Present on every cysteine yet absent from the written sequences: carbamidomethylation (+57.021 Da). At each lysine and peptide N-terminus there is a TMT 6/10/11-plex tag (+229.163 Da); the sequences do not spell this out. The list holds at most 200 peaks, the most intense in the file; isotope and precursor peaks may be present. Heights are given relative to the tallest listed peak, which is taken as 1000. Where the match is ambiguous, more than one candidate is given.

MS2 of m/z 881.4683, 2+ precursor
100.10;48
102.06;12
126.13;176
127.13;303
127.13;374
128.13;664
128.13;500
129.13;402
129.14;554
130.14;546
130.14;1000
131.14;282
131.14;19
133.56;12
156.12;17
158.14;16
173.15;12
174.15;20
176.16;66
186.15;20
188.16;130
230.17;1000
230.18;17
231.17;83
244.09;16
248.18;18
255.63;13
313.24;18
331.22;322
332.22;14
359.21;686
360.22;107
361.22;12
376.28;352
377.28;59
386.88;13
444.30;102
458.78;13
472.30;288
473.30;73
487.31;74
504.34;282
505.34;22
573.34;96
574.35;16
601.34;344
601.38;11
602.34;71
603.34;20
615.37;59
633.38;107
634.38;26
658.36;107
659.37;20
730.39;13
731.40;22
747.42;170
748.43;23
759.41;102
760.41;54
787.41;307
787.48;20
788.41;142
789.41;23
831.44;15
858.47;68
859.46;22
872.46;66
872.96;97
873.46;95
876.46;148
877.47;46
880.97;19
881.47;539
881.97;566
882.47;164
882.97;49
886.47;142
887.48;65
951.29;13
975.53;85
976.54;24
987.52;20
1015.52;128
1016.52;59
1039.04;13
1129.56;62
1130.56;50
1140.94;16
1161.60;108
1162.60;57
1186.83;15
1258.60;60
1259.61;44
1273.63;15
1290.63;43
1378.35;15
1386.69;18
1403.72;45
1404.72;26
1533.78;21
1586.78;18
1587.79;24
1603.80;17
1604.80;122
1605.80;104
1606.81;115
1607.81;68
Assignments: 376.28 [y1]; 504.34 [y2]; 633.38 [y3]; 747.42 [y4]; 876.46 [y5]; 975.53 [y6]; 1161.60 [y8]; 1290.63 [y9]; 1403.72 [y10]; 359.21 [b1]; 472.30 [b2]; 601.34 [b3]; 658.36 [b4]; 787.41 [b5]; 886.47 [b6]; 1015.52 [b7]; 1129.56 [b8]; 1258.60 [b9]; 487.31 [y2-NH3]; 615.37 [y3-H2O]; 730.39 [y4-NH3]; 1386.69 [y10-NH3]; 331.22 [a1]; 444.30 [a2]; 573.34 [a3]; 759.41 [a5]; 987.52 [a7]; 872.46 [precursor-H2O^2]; 872.96 [precursor-NH3^2]; 881.47 [precursor^2]; 244.09 [int. EN]; 102.06 [immonium E]; 230.17 [whole tag]; 126.13 [reporter ion]; 127.13 [reporter ion]; 127.13 [reporter ion]; 128.13 [reporter ion]; 128.13 [reporter ion]; 129.13 [reporter ion]; 129.14 [reporter ion]; 130.14 [reporter ion]; 130.14 [reporter ion]; 131.14 [reporter ion]; 131.14 [reporter ion]; 231.17 [whole tag isotope]; 332.22 [a1 isotope]; 360.22 [b1 isotope]; 361.22 [b1 2nd isotope]; 377.28 [y1 isotope]; 473.30 [b2 isotope]; 505.34 [y2 isotope]; 574.35 [a3 isotope]; 602.34 [b3 isotope]; 603.34 [b3 2nd isotope]; 634.38 [y3 isotope]; 659.37 [b4 isotope]; 748.43 [y4 isotope]; 760.41 [a5 isotope]; 788.41 [b5 isotope]; 789.41 [b5 2nd isotope]; 873.46 [precursor-NH3^2 isotope]; 877.47 [y5 isotope]; 881.97 [precursor^2 isotope]; 882.47 [precursor^2 2nd isotope]; 882.97 [precursor^2 3rd isotope]; 887.48 [b6 isotope]; 976.54 [y6 isotope]; 1016.52 [b7 isotope]; 1130.56 [b8 isotope]; 1162.60 [y8 isotope]; 1259.61 [b9 isotope]; 1404.72 [y10 isotope]
Possible identities:
1) ELEGEVENEQK, 99%
PTMs: only the fixed ones
Chemical formula: C69[13C]8H126N16[15N]2O28
Calculated mass: 1760.9198 Da
Cleavages seen: 10 of 10
Observed mass: 1760.922 Da
Residues the ladder does not order: none

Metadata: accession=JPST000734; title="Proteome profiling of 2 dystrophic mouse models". Sample organism: Mus musculus. Sample conditions: strain: C57BL/6 background; material: tibialis anterior muscle; health: mixed: healthy and Duchenne muscular dystrophy models; time: 80 weeks of age; multiplexed genotypes: wild type, mdx, mdx52 (3 mice each); fraction: IEF fraction 66. The digestion used trypsin. Acquisition details: instrument Q Exactive, fragmentation HCD.